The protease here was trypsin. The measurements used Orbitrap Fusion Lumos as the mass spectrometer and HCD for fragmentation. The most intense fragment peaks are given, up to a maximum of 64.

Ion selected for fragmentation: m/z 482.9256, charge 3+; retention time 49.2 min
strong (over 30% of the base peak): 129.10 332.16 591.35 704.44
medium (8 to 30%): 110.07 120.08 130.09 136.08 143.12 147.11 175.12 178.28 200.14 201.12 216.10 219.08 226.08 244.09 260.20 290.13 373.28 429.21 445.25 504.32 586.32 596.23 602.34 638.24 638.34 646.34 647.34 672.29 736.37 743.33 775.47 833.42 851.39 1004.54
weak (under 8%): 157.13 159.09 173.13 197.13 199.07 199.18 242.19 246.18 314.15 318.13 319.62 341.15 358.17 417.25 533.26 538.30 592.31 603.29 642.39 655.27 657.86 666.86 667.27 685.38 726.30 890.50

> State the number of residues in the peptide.
13 residues long.

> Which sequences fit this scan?
NEAKNDALSMIIK
Estimated probability: 0.99
Other contenders: -

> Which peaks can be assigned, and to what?
  129.10 y1-H2O
  130.09 y1-NH3
  147.11 y1
  173.13 internal LS-CO
  200.14 internal AK
  201.12 internal LS
  216.10 a2
  219.08 internal SM
  226.08 b2-H2O
  242.19 y2-H2O
  244.09 b2
  260.20 y2
  314.15 internal LSM-H2O
  332.16 internal LSM
  358.17 internal KND
  373.28 y3
  429.21 internal AKND
  445.25 internal LSMI
  504.32 y4
  591.35 y5
  602.34 y11^2+
  655.27 b6-NH3
  657.86 y12-H2O^2+
  666.86 y12^2+
  672.29 b6
  704.44 y6
  726.30 b7-NH3
  743.33 b7
  775.47 y7
  890.50 y8
  1004.54 y9